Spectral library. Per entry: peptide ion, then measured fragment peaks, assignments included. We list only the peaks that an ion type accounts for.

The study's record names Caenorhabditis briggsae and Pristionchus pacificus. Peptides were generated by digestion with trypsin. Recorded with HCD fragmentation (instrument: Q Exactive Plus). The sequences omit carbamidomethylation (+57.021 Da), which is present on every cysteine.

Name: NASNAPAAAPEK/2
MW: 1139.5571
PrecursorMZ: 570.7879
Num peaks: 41
84.082 6 imm. K-17
87.056 13 a1
129.102 10 y1-18
130.087 3 y1-17
131.081 2 internal-AS-28
141.066 19 internal-AS-18
147.113 12 y1
158.093 97 a2
159.076 3 internal-AS
169.061 6 b2-17
186.087 99 b2
202.082 14 internal-SN
227.102 4 internal-PE
240.135 5 internal-APA
245.125 3 a3
255.109 17 b3-18
256.092 4 b3-17
273.120 22 b3
311.172 7 internal-APAA
342.191 15 y7^2
344.155 6 internal-ASNA
355.197 3 y3-18
369.152 8 b4-18
370.136 5 b4-17
373.208 57 y3
377.708 4 y8^2
387.162 4 b4
440.188 6 b5-18
441.173 11 b5-17
444.246 19 y4
458.200 24 b5
515.286 9 y5
537.268 3 internal-PAAAPE
561.778 8 precursor-18^2
562.282 9 precursor-18^2 13C
586.320 5 y6
683.373 100 y7
754.411 24 y8
868.454 27 y9
938.454 6 y10-17
955.484 62 y10
Confidence: confident

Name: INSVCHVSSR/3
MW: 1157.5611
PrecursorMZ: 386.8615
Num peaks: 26
86.097 100 imm. L/I
87.056 4 imm. N
110.072 6 imm. H
112.087 2 imm. R-17
133.043 5 imm. C(cam)
158.093 1 y1-17
175.119 8 y1
200.140 3 a2
211.108 3 b2-17
228.135 4 b2
262.151 1 y2
283.141 2 internal-NSV-18
293.160 3 y5^2
301.151 3 internal-NSV
349.183 10 y3
364.171 1 y6-18^2
373.174 14 y6^2
422.709 3 y7^2
448.254 7 y4
466.225 18 y8^2
514.242 4 y9-18^2
514.734 21 y9-17^2
523.246 19 y9^2
585.310 8 y5
745.342 13 y6
844.409 2 y7
Confidence: confident